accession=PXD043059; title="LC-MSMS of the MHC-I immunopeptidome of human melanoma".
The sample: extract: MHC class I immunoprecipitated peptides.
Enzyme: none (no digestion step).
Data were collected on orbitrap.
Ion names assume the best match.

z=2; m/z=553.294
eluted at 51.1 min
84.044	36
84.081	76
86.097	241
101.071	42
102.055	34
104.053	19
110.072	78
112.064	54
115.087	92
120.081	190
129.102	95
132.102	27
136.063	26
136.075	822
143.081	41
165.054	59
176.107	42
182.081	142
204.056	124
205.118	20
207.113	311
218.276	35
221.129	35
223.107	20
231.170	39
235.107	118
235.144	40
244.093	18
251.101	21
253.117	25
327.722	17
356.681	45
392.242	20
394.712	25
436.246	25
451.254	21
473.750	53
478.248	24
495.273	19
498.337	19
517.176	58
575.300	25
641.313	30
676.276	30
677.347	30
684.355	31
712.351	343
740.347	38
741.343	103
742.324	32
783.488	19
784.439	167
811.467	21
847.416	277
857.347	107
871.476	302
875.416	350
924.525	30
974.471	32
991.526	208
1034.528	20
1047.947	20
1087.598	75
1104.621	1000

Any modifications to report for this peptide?
Negative.

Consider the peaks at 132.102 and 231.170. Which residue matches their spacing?
Observed difference: 99.068. Matching residue: valine (V). Residue mass: 99.068.

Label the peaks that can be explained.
[(132.10, "y1 +I"), (231.17, "y2 +V"), (784.44, "y6"), (871.48, "y7 +S"), (436.25, "y7++"), (1034.53, "y8 +Y"), (235.11, "b2 +AY"), (575.30, "b5 +SPR"), (712.35, "b6 +H"), (356.68, "b6++"), (875.42, "b7 +Y"), (974.47, "b8 +V"), (207.11, "a2"), (684.36, "a6"), (847.42, "a7"), (223.11, "internal-YS-CO"), (251.10, "internal-YS"), (478.25, "internal-SPRH"), (86.10, "immonium L/I"), (110.07, "immonium H"), (136.08, "immonium Y")]

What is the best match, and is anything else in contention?
AYSPRHYVI (confidence 99%)

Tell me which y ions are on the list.
y1, y2, y6, y7 and y8.

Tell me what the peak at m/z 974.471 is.
The annotation at m/z 974.471 is b8, which stands for the first 8 residues (AYSPRHYV), charge 1+.

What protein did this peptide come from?
UDP-N-acetylglucosamine transferase subunit ALG14 (ALG14, Q96F25), residues 62 to 70.